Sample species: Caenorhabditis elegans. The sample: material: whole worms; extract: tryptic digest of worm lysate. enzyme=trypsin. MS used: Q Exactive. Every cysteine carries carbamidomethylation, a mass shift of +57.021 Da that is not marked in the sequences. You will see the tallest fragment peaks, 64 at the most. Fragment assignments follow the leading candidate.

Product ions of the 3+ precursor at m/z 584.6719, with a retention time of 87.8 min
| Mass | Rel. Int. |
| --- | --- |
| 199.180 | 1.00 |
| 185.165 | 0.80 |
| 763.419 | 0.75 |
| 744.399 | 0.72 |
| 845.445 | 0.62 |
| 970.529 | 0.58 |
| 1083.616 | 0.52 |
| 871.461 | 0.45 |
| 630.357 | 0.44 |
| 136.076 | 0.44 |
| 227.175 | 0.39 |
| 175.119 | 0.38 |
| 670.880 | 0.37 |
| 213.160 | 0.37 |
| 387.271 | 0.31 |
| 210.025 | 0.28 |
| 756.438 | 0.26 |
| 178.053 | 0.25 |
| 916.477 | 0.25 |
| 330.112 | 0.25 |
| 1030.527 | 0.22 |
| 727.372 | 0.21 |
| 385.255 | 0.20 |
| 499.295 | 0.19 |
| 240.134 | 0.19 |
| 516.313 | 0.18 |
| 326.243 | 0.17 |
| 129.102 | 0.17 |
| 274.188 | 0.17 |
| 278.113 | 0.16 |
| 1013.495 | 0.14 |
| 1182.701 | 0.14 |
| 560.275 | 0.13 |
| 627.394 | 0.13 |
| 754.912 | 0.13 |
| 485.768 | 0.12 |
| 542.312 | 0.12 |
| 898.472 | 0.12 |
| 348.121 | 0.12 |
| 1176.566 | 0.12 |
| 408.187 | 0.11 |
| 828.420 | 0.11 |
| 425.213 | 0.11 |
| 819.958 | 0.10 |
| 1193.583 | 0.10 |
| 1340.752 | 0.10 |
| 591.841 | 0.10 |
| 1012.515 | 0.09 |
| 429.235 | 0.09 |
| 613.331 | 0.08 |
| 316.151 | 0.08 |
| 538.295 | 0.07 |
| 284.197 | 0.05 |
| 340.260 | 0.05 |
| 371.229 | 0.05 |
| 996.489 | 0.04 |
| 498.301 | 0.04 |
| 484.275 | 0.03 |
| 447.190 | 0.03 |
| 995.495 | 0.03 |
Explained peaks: 175.119: y1 +R | 385.255: y3 +PL | 499.295: y4 +N | 627.394: y5 +K | 756.438: y6 +E | 871.461: y7 +D | 970.529: y8 +V | 485.768: y8 2+ | 1083.616: y9 +I | 542.312: y9 2+ | 591.841: y10 2+ +V | 1340.752: y12 +GT | 670.880: y12 2+ | 763.419: y14 2+ +GQ | 819.958: y15 2+ +L | 227.175: b2 +LL | 284.197: b3 +G | 754.912: y14-NH3 2+ | 199.180: a2 | 371.229: int GTVI
Best match: LLGQGTVIVDEKNPLR (confidence 0.99)
PTMs: none
Calculated mass: 1750.9941 Da
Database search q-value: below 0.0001
Measured neutral mass: 1750.994 Da
Residues whose order the peaks leave open: G5-T6, P14-L15
Another precursor seems to contribute: IVDTMYNATNNELVR (3+), giving 213.160: b2 | 274.188: y2 | 387.271: y3 | 429.235: b4 | 516.313: y4 | 560.275: b5 | 630.357: y5 | 744.399: y6 | 845.445: y7 | 916.477: y8 | 1030.527: y9 | 1193.583: y10